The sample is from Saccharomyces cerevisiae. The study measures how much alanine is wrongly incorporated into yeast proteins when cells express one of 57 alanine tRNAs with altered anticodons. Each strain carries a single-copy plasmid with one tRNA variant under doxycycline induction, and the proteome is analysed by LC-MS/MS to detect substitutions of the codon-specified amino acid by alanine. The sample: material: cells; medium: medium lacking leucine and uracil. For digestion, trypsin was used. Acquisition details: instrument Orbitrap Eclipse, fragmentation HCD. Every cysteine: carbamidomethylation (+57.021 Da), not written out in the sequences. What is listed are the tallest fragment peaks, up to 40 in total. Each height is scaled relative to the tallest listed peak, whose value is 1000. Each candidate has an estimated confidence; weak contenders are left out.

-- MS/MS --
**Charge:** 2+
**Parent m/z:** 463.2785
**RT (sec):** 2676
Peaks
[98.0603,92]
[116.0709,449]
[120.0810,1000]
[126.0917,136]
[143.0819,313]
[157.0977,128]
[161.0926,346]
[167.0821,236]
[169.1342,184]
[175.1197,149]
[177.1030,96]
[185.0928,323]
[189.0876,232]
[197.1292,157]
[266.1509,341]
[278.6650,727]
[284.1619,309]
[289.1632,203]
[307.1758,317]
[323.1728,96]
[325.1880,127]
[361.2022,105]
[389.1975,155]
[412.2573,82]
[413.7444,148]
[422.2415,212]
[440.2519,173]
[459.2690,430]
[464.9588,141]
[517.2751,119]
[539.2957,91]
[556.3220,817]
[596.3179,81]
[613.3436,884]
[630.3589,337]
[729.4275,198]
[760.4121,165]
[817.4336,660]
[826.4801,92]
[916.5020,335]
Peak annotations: 175.1197 = y1; 289.1632 = y2; 517.2751 = y4; 630.3589 = y5; 729.4275 = y6; 826.4801 = y7; 413.7444 = y7++; 197.1292 = b2; 169.1342 = a2
Top hit: VPVIDLNR
ID confidence: fairly confident
Alternative assignments: none
Elemental formula: C41H72N12O12 | Mass error: +3.4 ppm | Intensity explained: 14% | Precursor neutral mass: 924.542 Da | Order not fixed by the main ion series: D5-L6